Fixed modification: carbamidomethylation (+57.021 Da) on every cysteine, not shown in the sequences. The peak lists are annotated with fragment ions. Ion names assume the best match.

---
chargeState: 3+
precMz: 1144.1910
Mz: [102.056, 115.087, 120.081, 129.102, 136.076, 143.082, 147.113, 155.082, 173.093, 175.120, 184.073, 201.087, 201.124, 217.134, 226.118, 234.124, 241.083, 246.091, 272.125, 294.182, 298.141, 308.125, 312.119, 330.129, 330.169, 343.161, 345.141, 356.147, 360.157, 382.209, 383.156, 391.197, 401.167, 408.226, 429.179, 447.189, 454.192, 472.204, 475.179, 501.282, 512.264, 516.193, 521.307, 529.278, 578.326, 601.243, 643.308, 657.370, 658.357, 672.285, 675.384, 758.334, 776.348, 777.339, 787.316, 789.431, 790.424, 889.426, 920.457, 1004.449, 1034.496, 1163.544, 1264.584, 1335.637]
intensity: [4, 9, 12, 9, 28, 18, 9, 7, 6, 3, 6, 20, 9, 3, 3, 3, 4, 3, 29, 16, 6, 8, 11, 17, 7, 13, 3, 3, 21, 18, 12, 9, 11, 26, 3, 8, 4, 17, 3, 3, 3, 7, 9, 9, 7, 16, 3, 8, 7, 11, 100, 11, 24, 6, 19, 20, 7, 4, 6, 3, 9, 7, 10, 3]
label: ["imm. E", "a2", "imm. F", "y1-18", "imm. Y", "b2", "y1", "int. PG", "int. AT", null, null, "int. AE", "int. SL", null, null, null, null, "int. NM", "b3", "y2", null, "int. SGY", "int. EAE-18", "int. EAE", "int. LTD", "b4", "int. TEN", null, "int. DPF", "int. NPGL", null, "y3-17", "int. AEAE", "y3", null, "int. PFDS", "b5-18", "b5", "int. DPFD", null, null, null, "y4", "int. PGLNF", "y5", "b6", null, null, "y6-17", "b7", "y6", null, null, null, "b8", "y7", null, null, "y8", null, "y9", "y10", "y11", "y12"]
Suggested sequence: AAEAEEADPFDSLTDLISGYATENMNPGLNFK, probability 99%
Formula: C149H224N36O55S; Monoisotopic mass: 3429.5558 Da; Error: -1.4 ppm; Intensity explained: 82%; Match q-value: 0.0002; Source protein: Large ribosomal subunit protein bL31m (mrpl36, Q1K7L7); Location: 179-210; Taxon: Neurospora crassa; Order taken from the database: P9-Y20

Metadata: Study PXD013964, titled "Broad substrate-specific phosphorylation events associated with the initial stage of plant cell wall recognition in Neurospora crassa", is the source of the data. The sample originates from Neurospora crassa. The sample: strain: FGSC 2489; genotype: wild type; medium: Vogel's salts, pre-grown on 2% sucrose; treatment: cellobiose; dose: 0.5%; time: 2 minute. Protein digestion was performed with trypsin. Instrument for these spectra: Q Exactive.